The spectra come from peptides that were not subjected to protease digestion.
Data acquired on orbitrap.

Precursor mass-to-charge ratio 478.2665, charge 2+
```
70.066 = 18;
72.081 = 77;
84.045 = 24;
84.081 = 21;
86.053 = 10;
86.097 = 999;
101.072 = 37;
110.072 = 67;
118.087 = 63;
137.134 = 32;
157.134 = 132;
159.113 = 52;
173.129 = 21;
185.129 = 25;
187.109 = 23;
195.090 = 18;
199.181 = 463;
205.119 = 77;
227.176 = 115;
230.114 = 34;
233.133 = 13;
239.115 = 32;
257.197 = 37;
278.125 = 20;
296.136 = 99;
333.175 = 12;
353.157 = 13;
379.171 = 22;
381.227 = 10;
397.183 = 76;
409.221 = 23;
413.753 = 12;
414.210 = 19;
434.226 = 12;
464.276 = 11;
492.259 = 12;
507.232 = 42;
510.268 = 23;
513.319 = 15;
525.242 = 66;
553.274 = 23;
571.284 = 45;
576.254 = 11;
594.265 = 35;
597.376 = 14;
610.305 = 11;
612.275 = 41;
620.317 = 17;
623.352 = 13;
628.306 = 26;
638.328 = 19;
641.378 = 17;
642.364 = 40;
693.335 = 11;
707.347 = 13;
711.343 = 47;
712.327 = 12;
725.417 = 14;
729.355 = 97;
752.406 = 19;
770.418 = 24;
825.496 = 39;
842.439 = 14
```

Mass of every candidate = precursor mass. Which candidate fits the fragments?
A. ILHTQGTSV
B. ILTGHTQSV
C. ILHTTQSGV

B, sequence ILTGHTQSV. b and y ions matched: 5 for A, 10 for B and 4 for C.

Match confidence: 99%
Annotation: 72.081 immonium V, 84.045 immonium Q-NH3, 86.097 immonium L/I, 101.072 immonium Q, 110.072 immonium H, 118.087 y1, 187.109 y2-H2O, 195.090 internal-GH, 199.181 a2, 205.119 y2, 227.176 b2, 230.114 internal-TQ, 239.115 internal-HT, 278.125 internal-TGH-H2O, 296.136 internal-TGH, 333.175 y3, 397.183 internal-TGHT, 409.221 internal-LTGH, 434.226 y4, 553.274 y5-H2O, 571.284 y5, 623.352 b6, 628.306 y6, 711.343 y7-H2O, 712.327 y7-NH3, 729.355 y7, 842.439 y8